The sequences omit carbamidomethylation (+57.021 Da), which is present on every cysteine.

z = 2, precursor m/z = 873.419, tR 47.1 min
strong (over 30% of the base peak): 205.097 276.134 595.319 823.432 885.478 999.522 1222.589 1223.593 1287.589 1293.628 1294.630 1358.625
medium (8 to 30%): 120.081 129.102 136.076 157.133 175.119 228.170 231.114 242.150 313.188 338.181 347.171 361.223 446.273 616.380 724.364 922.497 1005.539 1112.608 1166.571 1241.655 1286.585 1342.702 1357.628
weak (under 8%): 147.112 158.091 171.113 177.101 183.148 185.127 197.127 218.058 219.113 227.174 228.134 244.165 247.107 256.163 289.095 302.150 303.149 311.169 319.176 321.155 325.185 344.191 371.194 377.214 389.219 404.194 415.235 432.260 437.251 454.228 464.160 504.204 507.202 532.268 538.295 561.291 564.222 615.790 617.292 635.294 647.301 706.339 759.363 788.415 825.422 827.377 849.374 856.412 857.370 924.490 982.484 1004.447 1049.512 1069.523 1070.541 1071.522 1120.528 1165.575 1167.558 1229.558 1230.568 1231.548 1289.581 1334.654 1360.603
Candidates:
1) FGAIAGCM(+15.99)VVEGTVYR (prob. 99%)
Chemical formula: C76H120N20O23S2
Calculated mass: 1744.8277 Da
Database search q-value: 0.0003
Residues whose order the peaks leave open: F1-G2
Assigned peaks: b3 276.134; b2 205.097; y11-CH4SO 1222.589; y7 823.432; y12-CH4SO 1293.628; y5 595.319; y6 724.364; y1 175.119; a4 361.223; GAI internal 242.150; y11 1286.585; y8 922.497; imm(F) 120.081; y12 1357.628; imm(Y) 136.076; GAIA internal 313.188; y9-CH4SO 1005.539; y2 338.181; y10-CH4SO 1165.575; y3 437.251; b4 389.219; y9 1069.523; a2 177.101; AGC internal 289.095; AIA internal 256.163; y4 538.295; y10 1229.558; y2-NH3 321.155; y1-NH3 158.091

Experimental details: The digestion used trypsin. Fragmentation was carried out by HCD, with Q Exactive Plus as the instrument.